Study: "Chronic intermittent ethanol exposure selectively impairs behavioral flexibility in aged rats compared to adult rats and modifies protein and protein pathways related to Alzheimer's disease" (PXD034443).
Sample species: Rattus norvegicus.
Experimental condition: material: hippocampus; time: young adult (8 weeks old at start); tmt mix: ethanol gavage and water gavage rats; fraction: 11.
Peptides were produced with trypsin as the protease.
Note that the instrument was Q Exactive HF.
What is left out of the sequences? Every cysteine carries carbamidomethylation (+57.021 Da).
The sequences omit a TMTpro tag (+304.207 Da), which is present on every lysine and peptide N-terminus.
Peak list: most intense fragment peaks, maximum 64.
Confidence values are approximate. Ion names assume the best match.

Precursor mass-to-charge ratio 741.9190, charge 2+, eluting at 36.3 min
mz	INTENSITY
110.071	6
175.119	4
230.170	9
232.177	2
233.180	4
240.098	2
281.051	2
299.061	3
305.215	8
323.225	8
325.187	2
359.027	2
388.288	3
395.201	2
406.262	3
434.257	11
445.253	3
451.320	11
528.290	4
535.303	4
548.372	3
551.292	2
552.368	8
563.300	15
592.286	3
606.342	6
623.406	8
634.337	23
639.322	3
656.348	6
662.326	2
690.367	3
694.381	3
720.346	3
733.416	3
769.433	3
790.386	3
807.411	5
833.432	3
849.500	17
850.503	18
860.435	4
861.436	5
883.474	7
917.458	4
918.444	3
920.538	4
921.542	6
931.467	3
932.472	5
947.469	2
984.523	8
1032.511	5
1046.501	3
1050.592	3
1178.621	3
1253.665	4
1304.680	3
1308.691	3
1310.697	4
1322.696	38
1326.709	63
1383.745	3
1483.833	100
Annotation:
ion	m/z
y1 +K	451.320
y2 +T	552.368
y3 +A	623.406
y5 +PE	849.500
y6 +A	920.538
b1 +E	434.257
b2 +E	563.300
b3 +A	634.337
b5 +PE	860.435
b6 +A	931.467
b7 +T	1032.511
a1	406.262
a2	535.303
a3	606.342
cleaved tag	305.215
y5 iso1	850.503
Proposed peptide: EEAPEATK (99%)
Modifications: only the fixed ones; Molecular formula: C52[13C]14H109N11[15N]4O22; Calculated monoisotopic mass: 1481.8223 Da; Backbone bonds with an ion: 6 of 7; Organism: Rattus norvegicus; Precursor neutral mass: 1481.823 Da; Residues the ladder does not order: P4-E5